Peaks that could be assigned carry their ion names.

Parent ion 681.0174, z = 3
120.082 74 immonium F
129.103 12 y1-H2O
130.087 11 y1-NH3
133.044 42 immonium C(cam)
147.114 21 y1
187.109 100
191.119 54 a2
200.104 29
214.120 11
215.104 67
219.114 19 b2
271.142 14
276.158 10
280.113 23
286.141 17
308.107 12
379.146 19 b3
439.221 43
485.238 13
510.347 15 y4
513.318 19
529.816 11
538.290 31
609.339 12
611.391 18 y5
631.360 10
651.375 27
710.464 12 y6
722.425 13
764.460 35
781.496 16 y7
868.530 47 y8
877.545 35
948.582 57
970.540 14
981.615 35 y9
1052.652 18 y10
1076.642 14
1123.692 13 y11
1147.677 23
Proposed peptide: AFC[+57.0215]FTSGM[+15.9949]AALSAVTHLIK
Match probability: 99%
Modifications: carbamidomethylation on C3 and oxidation on M8
Elemental formula: C91H145N23O26S2
Monoisotopic mass: 2040.0173 Da
Precursor mass error: +6.4 ppm
Cleavages seen: 11 of 18
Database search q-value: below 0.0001

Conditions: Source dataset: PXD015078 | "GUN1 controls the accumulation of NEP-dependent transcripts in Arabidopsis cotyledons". The material is from Arabidopsis thaliana. Sample conditions: strain: Col-0; genotype: wild type; material: seedlings (cotyledons); treatment: lincomycin; time: 6 days after sowing; extract: soluble protein fraction. The digesting enzyme was trypsin. Mass spectrometer used: Q Exactive.